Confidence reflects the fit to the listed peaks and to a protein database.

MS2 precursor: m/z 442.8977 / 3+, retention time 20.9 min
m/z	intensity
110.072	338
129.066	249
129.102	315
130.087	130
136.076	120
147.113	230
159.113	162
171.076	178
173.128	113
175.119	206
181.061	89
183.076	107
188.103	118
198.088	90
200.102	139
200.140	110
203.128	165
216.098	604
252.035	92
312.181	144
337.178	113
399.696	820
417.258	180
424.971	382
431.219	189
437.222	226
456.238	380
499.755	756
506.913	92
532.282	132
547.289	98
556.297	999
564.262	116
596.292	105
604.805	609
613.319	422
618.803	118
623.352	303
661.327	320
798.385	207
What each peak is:
175.12 → y1
417.26 → y3
532.28 → y4
661.33 → y5
798.39 → y6
399.70 → y6^2
456.24 → y7^2
499.76 → y8^2
556.30 → y9^2
613.32 → y10^2
216.10 → b2
547.29 → y9-H2O^2
604.81 → y10-NH3^2
198.09 → b2-H2O
188.10 → a2
437.22 → p-NH3^3
110.07 → Imm-H
Candidates:
1. TNLSIHEDKNR, 0.99
Precursor mass error: +1.9 ppm; Matched intensity: 63%; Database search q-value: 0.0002; From protein: Kinesin heavy chain (WBGene00106891, A0A2A6CQW9); Protein's organism: Pristionchus pacificus; Residues the ladder does not order: K9-N10

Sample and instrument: Species in the dataset: Caenorhabditis briggsae and Pristionchus pacificus. The protein sample was treated with trypsin for digestion. MS instrument: Q Exactive Plus | fragmentation: HCD.